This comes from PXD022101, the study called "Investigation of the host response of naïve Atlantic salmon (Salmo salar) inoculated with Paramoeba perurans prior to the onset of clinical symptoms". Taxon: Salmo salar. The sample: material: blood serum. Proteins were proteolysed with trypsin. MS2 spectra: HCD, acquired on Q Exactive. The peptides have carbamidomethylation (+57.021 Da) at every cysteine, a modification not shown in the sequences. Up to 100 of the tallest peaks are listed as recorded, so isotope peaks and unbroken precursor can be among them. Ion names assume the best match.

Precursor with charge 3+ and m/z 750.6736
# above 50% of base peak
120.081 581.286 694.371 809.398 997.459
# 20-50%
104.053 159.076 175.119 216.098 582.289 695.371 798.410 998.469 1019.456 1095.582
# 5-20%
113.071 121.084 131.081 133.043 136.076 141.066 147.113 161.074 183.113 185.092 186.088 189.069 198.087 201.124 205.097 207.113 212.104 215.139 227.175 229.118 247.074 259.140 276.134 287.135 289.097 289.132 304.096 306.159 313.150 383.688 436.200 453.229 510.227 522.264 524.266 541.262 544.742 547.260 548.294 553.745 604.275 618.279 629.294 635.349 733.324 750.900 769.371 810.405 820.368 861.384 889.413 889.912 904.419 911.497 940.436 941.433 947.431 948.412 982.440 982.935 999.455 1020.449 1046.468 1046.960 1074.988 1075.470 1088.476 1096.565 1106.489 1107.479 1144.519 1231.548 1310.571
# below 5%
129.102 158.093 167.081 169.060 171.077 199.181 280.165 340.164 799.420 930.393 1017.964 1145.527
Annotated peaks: imm(F) (120.08); y5 (581.29); y7 (809.40); y6 (694.37); y9 (997.46); b2 (159.08); b3 (216.10); y1 (175.12); y5 13C (582.29); imm(M) (104.05); y9 13C (998.47); b11 (1019.46); y6 13C (695.37); b4 (287.14); int(DL-CO) (201.12); a2 (131.08); y8 (940.44); y18^2 (982.44); y7 13C (810.41); a4 (259.14); y4 (524.27); b12 (1106.49); b12-H2O (1088.48); y3 (453.23); y20^2 (1046.47); int(GMD) (304.10); y18^2 13C (982.94); y2 (306.16); b11^2 (510.23); y20^2 13C (1046.96); b14 (1310.57); int(FG) (205.10); y10 (1144.52); int(GM-CO) (161.07); int(DL) (229.12); b12-H2O^2 (544.74); int(GGA) (186.09); int(GM) (189.07); y2-NH3 (289.13); y16^2 (889.41); y3-NH3 (436.20); imm(F) 13C (121.08); b13-H2O^2 (618.28); y16^2 13C (889.91); y11 (1231.55); b3-H2O (198.09); b7 (629.29); b12^2 (553.75); y21^2 (1074.99); b2-H2O (141.07); y8 13C (941.43); int(FGA) (276.13); b10 (904.42); int(MD) (247.07); y19^2 (1017.96); b5-H2O (340.16); y10 13C (1145.53); y1-NH3 (158.09)
Rank 1: TGGAADRFGADSFGMDLGAFMR 0.99
Modified residues: none | Monoisotopic mass: 2248.9994 Da | From protein: Fibrinogen alpha chain (LOC106578169, A0A1S3N9Y0) | Residues: 446-467 | Organism: Salmo salar | Precursor neutral mass: 2248.999 Da